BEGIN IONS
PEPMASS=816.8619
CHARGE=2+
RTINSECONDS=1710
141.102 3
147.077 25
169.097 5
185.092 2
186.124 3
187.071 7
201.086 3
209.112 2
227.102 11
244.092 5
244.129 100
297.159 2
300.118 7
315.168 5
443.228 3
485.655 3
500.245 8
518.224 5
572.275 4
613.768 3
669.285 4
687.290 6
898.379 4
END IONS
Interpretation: DAGEGKEGGAPSDFAPQ
Match probability: 0.90
Mods: none
Chemical formula: C68H101N19O28
Precursor error: +1.8 ppm
Share of listed intensity explained: 86%
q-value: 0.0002
Protein match: Plectin/eS10 N-terminal domain-containing protein (MMYC01_205411, A0A175W290)
Protein's organism: Madurella mycetomatis
Measured neutral mass: 1631.709 Da
Termini: one end was not made by the enzyme
Order taken from the database: D1-A2, E4-E7, G8-F14
Annotation: AP-CO internal (141.102) | y1 (147.077) | AP internal (169.097) | PS internal (185.092) | GK internal (186.124) | b2 (187.071) | y2-NH3 (227.102) | b3 (244.092) | y2 (244.129) | PSD internal (300.118) | y3 (315.168) | PSDFA internal (518.224) | b7-H2O (669.285) | b7 (687.290)

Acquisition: Species: Madurella mycetomatis. Recorded for this sample: strain: MM55; material: mycelia; treatment: iron limitation; time: 7 days; medium: iron-deplete yeast nitrogen base with glucose and glutamine, pH 6.5; extract: SDS lysate, FASP tryptic digest. Protein cleavage by trypsin. MS2 spectra: HCD, acquired on Q Exactive.